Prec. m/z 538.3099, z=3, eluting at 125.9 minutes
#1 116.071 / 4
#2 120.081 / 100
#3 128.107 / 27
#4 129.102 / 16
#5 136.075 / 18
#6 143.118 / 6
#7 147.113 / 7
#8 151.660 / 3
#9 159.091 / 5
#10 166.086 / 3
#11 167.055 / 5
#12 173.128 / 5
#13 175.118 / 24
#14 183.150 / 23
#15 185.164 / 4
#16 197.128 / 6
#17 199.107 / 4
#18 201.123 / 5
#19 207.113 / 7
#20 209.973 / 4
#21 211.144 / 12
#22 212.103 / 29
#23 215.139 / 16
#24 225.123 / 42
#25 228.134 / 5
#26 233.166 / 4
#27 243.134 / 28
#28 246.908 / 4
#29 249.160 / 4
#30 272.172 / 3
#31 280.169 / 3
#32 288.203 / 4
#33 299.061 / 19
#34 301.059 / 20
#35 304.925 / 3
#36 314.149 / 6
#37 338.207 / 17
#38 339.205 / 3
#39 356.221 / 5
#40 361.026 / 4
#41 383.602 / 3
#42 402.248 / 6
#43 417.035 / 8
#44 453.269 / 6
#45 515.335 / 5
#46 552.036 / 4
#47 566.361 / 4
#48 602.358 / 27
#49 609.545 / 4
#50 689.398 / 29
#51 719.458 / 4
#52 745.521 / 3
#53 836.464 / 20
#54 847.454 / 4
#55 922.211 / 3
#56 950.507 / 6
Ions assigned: 120.081 immonium F; 128.107 a1+; 173.128 int(SL-CO); 175.118 y1+; 183.150 int(LP-CO); 201.123 int(SL); 211.144 int(LP); 212.103 int(PN); 215.139 a2+; 225.123 b2-H2O+; 228.134 int(LN); 243.134 b2+; 288.203 y2+; 338.207 b3-H2O+; 356.221 b3+; 402.248 y3+; 453.269 b4+; 515.335 y4+; 566.361 b5+; 602.358 y5+; 689.398 y6+; 836.464 y7+; 950.507 y8+
Ranked matches: {"(+42.01)-ISLPLPNFSSLNLR": "fairly confident, 90%"}
Mods: acetylation on the N-terminus
Molecular formula: C74H121N19O21
Mass error: +5.8 ppm
Bond coverage: 12 of 13
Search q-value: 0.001
Protein: Vimentin (VIM, P08670)
Position in protein: 411-424
Organism: Homo sapiens
Measured neutral mass: 1611.908 Da
Order not fixed by the main ion series: I1-S2

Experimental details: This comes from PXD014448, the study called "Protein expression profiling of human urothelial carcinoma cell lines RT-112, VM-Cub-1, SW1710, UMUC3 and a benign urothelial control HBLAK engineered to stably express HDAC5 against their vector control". Sample: Homo sapiens. Conditions of this sample: strain: UM-UC-3; material: cultured cells; genotype: HDAC5 overexpression (lentiviral); health: urothelial carcinoma; medium: DMEM GlutaMAX with 10% fetal calf serum. Proteolytic enzyme: trypsin. MS instrument: Q Exactive | fragmentation: HCD.